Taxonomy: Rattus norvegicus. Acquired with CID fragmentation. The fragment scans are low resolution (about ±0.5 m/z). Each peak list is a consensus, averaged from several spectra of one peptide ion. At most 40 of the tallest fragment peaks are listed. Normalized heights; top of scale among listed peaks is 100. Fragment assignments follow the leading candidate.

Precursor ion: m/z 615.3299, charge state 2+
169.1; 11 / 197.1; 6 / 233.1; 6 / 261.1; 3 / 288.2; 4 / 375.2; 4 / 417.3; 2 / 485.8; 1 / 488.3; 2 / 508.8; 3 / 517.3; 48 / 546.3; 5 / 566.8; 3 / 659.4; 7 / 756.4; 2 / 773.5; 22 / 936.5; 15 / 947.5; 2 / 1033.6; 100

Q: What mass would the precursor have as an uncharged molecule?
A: The neutral mass is 1228.645 Da, from (m/z − 1.00728) × 2.

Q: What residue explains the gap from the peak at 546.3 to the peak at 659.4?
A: A residue mass of 113.1, that of leucine or isoleucine (L/I), matches the observed gap of 113.1.

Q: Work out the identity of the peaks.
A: 288.2 y(2); 417.3 y(3); 546.3 y(4); 659.4 y(5); 773.5 y(6); 936.5 y(7); 1033.6 y(8); 517.3 y(8) 2+; 566.8 y(9) 2+; 197.1 b(2); 756.4 y(6)-NH3; 169.1 a(2)

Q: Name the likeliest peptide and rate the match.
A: PVPYNLEELR, probability 99%

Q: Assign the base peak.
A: That peak, m/z 1033.6, is y(8): the last 8 residues (PYNLEELR), charge 1+.

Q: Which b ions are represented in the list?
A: b2.

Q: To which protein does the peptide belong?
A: UDP-glucuronosyltransferase 1A6 (Ugt1a6, P08430), residues 78 to 87.

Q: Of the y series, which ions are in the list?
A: y2, y3, y4, y5, y6, y7, y8 and y9.